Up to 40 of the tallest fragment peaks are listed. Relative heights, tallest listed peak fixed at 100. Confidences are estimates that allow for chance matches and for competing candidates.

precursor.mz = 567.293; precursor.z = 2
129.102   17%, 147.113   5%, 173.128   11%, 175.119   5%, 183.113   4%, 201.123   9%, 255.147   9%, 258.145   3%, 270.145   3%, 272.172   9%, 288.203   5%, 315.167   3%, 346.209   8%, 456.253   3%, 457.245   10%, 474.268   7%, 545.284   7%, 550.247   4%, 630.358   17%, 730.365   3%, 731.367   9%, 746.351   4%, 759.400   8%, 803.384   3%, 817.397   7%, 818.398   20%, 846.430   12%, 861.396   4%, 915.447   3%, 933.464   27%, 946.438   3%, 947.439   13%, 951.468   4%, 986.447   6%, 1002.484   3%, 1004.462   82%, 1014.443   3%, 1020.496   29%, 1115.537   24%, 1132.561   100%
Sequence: ISSSEGVQAQK, 0.99
Elemental formula: C46H80N14O19
Theoretical neutral mass: 1132.5724 Da
Cleavages seen: 8 of 10
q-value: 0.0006
Peptide ends: one end was not made by the enzyme
Stretches of unproven order: G6-V7, A9-Q10
Annotation:
  129.102 y1-H2O
  147.113 y1
  173.128 a2
  183.113 b2-H2O
  201.123 b2
  258.145 y2-NH3
  270.145 b3-H2O
  346.209 y3
  456.253 y4-H2O
  457.245 y4-NH3
  474.268 y4
  630.358 y6
  759.400 y7
  846.430 y8
  915.447 y9-H2O
  933.464 y9
  1002.484 y10-H2O
  1020.496 y10

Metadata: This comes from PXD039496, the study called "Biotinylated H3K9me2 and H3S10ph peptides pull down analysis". This one is from Mus musculus. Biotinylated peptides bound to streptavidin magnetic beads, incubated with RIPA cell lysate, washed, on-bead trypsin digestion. Sample details: strain: EGFP-SSC cell line; material: spermatogonial stem cell lysate; treatment: H3S10ph peptide bait; time: 48 h differentiation co-culture; extract: biotin-streptavidin peptide pull-down, on-bead digest. The digestion used trypsin. The spectra were recorded on Orbitrap Fusion Lumos. These are deconvoluted peaks, so an ion of higher charge, the precursor included, can appear at its 1+ m/z.